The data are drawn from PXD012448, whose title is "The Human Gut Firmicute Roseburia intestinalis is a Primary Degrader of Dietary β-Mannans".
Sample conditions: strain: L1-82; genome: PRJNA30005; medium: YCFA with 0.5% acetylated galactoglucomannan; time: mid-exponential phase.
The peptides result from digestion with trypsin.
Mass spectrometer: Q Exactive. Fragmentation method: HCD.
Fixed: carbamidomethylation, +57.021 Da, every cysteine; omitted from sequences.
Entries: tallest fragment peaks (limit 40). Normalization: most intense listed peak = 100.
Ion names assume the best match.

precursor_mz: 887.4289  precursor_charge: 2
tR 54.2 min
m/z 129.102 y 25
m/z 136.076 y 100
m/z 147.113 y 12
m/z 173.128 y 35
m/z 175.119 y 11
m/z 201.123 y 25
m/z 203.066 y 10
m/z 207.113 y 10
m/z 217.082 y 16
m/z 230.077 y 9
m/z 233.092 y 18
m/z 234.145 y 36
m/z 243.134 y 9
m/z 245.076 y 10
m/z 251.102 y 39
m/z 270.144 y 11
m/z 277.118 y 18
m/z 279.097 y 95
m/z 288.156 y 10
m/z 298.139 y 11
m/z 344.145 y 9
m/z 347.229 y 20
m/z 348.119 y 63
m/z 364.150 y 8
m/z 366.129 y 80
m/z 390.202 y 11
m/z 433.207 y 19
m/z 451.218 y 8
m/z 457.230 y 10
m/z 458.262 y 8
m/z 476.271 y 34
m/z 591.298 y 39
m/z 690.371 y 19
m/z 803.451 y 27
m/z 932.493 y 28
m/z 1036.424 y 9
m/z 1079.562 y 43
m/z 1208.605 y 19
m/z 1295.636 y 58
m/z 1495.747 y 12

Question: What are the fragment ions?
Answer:
mz,ion
147.113,y1 +K
234.145,y2 +S
347.229,y3 +L
476.271,y4 +E
591.298,y5 +D
690.371,y6 +V
803.451,y7 +L
932.493,y8 +E
1079.562,y9 +F
1208.605,y10 +E
1295.636,y11 +S
1495.747,y13 +SL
279.097,b2 +YD
366.129,b3 +S
129.102,y1-H2O
458.262,y4-H2O
348.119,b3-H2O
251.102,a2
173.128,int SL-CO
201.123,int SL
203.066,int DS
217.082,int SE
243.134,int EL
245.076,int DE
270.144,int SLS-H2O
277.118,int EF
288.156,int SLS
344.145,int VDE
364.150,int SEF
390.202,int FEL
457.230,int ELVD
136.076,Imm-Y

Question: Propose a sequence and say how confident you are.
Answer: YDSLSEFELVDELSK 99%